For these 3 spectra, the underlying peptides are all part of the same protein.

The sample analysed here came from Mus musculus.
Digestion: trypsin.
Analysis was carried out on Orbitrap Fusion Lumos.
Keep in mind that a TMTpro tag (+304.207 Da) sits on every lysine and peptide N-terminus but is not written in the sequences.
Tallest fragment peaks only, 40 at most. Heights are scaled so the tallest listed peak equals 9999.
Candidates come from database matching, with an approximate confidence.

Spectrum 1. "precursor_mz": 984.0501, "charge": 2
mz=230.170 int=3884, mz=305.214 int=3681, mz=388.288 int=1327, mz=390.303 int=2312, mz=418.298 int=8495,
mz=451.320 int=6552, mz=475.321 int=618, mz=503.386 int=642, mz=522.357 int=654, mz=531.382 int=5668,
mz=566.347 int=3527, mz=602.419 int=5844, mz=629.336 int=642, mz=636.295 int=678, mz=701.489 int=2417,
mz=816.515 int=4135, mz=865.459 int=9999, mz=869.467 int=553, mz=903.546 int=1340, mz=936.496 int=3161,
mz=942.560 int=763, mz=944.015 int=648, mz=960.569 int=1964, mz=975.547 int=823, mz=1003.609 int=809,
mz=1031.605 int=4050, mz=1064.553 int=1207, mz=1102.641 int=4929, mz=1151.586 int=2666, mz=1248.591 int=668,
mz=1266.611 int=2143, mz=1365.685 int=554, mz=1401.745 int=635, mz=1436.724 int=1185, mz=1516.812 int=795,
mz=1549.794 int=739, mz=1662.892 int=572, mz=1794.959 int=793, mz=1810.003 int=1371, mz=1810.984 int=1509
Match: LLAVDSGAAPSDDK 0.99
Ions assigned: 305.214 [intact tag], 390.303 [a(1)+], 418.298 [b(1)+], 451.320 [y(1)+], 503.386 [a(2)+], 531.382 [b(2)+], 566.347 [y(2)+], 602.419 [b(3)+], 701.489 [b(4)+], 816.515 [b(5)+], 865.459 [y(5)+], 903.546 [b(6)+], 936.496 [y(6)+], 942.560 [b(7)-H2O+], 960.569 [b(7)+], 1003.609 [a(8)+], 1031.605 [b(8)+], 1064.553 [y(8)+], 1102.641 [b(9)+], 1151.586 [y(9)+], 1248.591 [y(10)-H2O+], 1266.611 [y(10)+], 1365.685 [y(11)+], 1401.745 [b(12)+], 1436.724 [y(12)+], 1549.794 [y(13)+]

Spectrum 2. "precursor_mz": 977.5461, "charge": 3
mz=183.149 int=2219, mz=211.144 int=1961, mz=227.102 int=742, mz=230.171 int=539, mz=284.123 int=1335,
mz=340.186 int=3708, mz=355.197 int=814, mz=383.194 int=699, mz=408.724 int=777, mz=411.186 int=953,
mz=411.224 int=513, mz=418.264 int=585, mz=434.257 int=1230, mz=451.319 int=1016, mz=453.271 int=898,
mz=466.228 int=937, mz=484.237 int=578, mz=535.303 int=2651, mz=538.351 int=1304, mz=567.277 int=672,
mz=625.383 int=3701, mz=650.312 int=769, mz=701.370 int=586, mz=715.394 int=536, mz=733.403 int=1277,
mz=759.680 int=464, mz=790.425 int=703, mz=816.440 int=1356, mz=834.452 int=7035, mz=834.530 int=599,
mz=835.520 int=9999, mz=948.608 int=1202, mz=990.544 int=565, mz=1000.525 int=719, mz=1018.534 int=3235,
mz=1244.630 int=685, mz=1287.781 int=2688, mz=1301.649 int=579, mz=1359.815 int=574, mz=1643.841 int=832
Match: ETPTTPSPEGVTAAPLEIPISSK 0.99
Ions assigned: 183.149 [int(PL-CO)], 211.144 [int(PL)], 227.102 [int(PE)], 284.123 [int(PEG)], 340.186 [int(PLE)], 383.194 [int(TPSP)], 411.186 [int(PSPE)], 411.224 [int(APLE)], 418.264 [y(5)++], 434.257 [b(1)+], 451.319 [y(1)+], 453.271 [int(PLEI)], 484.237 [int(PTTPS)], 535.303 [b(2)+], 538.351 [y(2)+], 567.277 [int(PSPEGV)], 625.383 [y(3)+], 715.394 [b(4)-H2O+], 733.403 [b(4)+], 816.440 [b(5)-H2O+], 834.452 [b(5)+], 835.520 [y(5)+], 948.608 [y(6)+], 990.544 [a(7)+], 1000.525 [b(7)-H2O+], 1018.534 [b(7)+], 1244.630 [b(9)+], 1287.781 [y(9)+], 1301.649 [b(10)+], 1643.841 [b(14)+]

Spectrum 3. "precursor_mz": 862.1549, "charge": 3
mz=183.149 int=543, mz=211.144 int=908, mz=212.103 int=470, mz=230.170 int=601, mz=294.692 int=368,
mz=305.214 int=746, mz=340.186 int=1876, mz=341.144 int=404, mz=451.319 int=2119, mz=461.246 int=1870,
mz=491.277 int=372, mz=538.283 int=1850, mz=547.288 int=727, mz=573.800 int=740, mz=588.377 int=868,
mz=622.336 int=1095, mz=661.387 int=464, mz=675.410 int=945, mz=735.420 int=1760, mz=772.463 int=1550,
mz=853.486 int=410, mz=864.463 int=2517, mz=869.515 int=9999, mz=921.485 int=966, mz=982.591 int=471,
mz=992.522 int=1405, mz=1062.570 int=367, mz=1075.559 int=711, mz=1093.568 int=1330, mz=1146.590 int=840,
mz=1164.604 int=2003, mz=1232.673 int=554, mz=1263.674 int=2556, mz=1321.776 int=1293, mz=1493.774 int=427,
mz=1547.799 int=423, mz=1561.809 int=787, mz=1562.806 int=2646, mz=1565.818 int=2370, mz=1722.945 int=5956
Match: ETSLEGATAVPLEIPPSHK 0.99
Ions assigned: 183.149 [int(PL-CO)], 211.144 [int(PL)], 294.692 [y(2)++], 305.214 [intact tag], 340.186 [int(PLE)], 451.319 [y(1)+], 588.377 [y(2)+], 622.336 [b(3)+], 661.387 [y(9)++], 675.410 [y(3)+], 735.420 [b(4)+], 772.463 [y(4)+], 864.463 [b(5)+], 869.515 [y(5)+], 921.485 [b(6)+], 982.591 [y(6)+], 992.522 [b(7)+], 1075.559 [b(8)-H2O+], 1093.568 [b(8)+], 1146.590 [b(9)-H2O+], 1164.604 [b(9)+], 1263.674 [b(10)+], 1321.776 [y(9)+]

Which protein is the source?
Nascent polypeptide-associated complex subunit alpha, muscle-specific form (Naca, P70670).